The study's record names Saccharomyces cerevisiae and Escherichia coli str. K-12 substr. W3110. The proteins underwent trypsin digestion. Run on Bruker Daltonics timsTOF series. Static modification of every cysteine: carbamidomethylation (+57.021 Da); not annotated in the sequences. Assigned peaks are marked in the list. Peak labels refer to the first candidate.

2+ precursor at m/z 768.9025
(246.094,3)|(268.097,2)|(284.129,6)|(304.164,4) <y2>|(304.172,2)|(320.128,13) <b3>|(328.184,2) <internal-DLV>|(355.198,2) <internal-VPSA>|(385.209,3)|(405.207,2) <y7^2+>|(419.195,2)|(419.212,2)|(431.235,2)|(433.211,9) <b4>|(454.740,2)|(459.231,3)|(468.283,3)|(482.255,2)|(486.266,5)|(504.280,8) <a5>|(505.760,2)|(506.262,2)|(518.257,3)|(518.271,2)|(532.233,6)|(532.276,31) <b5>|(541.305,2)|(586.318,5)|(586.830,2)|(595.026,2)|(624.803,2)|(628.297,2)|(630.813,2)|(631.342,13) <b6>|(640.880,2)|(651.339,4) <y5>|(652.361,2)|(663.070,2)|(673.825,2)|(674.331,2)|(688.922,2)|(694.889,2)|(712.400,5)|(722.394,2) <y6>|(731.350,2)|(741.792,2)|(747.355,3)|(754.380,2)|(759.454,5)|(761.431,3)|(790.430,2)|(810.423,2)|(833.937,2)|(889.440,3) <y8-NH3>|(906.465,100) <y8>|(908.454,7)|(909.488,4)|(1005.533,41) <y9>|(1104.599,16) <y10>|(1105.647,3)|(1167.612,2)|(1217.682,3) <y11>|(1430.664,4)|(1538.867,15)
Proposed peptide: GFDLVVPSASFLER
ID confidence: very high, 98%
Modified residues: none | Calculated mass: 1535.7984 Da | Error: -5.2 ppm | Cleavages seen: 8 of 13 | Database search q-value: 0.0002 | Protein match: Putrescine-binding periplasmic protein PotF (potF, P31133) | Position in protein: 78-91 | Organism: Escherichia coli | Termini: one end was not made by the enzyme | Order not shown by the fragments: G1-D3, S10-L12, E13-R14